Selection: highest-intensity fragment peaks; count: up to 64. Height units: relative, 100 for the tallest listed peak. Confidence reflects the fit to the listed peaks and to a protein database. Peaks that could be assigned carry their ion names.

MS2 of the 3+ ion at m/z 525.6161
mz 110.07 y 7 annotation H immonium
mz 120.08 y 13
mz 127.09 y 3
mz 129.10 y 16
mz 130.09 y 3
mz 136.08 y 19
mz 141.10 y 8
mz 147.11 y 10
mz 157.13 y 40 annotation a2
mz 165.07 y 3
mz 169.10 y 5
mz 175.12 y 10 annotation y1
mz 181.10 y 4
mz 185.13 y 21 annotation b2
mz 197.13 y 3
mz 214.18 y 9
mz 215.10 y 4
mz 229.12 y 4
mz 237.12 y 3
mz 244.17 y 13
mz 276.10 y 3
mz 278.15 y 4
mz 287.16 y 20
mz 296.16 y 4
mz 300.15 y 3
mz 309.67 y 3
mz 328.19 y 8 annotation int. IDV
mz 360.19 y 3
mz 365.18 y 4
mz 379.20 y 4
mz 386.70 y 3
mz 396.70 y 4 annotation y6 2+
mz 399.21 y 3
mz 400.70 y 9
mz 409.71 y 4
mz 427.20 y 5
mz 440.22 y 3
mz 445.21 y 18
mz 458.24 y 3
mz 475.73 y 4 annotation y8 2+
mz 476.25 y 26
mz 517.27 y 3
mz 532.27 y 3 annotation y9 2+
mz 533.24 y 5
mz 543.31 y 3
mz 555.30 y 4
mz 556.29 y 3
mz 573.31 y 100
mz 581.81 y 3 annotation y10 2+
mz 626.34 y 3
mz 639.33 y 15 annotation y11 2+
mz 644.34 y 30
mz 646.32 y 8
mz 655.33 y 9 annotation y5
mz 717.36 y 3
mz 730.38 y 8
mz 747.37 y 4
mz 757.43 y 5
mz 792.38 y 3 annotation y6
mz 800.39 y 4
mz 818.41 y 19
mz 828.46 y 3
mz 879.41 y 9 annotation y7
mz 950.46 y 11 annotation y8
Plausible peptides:
1) AIIDVLASHTNHQR	confident
Modified residues: none
Chemical formula: C67H111N23O21
Monoisotopic mass: 1573.8325 Da
Precursor error: -3.8 ppm
Matched intensity: 25%
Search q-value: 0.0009
Taxon: Dreissena polymorpha
Probable co-eluting peptide: M[+15.9949]QKEITALAPPTMK [z=3] - 147.11 (y1) | 276.10 (b2) | 278.15 (y2) | 379.20 (y3) | 476.25 (y4) | 533.24 (b4) | 573.31 (y5) | 644.34 (y6) | 646.32 (b5) | 747.37 (b6) | 757.43 (y7) | 828.46 (y8)

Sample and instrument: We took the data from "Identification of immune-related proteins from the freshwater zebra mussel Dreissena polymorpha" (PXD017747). The sample was prepared from Dreissena polymorpha. Cleavage enzyme: trypsin. Instrument | Q Exactive HF.